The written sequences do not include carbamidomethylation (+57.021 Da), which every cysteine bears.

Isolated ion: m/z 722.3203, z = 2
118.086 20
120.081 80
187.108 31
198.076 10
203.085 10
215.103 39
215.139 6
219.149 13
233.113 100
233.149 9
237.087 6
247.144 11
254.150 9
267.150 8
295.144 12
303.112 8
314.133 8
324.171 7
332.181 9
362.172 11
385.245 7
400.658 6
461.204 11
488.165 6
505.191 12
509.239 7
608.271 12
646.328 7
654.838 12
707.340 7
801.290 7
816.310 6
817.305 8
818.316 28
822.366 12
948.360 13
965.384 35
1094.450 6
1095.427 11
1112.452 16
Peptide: MAMGNPSEFFVDV (confident)
Molecular formula: C64H94N14O20S2
Error: +3.5 ppm
Share of listed intensity explained: 79%
Bonds covered: 7 of 12
Residues the ladder does not order: M1-A2, M3-N5, P6-E8
What each peak is:
m/z 233.113: y(2)
m/z 120.081: imm. F
m/z 215.103: y(2)-H2O
m/z 965.384: b(9)
m/z 818.316: b(8)
m/z 118.086: y(1)
m/z 1112.452: b(10)
m/z 948.360: b(9)-NH3
m/z 219.149: internal FV-CO
m/z 505.191: b(5)
m/z 608.271: internal PSEFF
m/z 295.144: internal FF
m/z 1095.427: b(10)-NH3
m/z 247.144: internal FV
m/z 362.172: internal FVD
m/z 461.204: internal PSEF
m/z 203.085: b(2)
m/z 332.181: y(3)
m/z 267.150: internal FF-CO
m/z 314.133: internal PSE
m/z 303.112: internal MGN
m/z 509.239: internal FFVD
m/z 707.340: internal PSEFFV
m/z 801.290: b(8)-NH3
m/z 488.165: b(5)-NH3
m/z 1094.450: b(10)-H2O

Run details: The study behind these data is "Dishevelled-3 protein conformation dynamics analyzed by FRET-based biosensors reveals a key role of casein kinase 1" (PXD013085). The sample analysed here came from Homo sapiens. Sample conditions: strain: HEK293; material: immunoprecipitated FLAG-DVL3 gel band from cells; genotype: FLAG-DVL3 overexpression; extract: in-gel trypsin/chymotrypsin digest, unenriched; method: nanoLC-MS/MS DDA HCD, 65 min gradient. Proteolysis: trypsin. Fragmentation was done with HCD.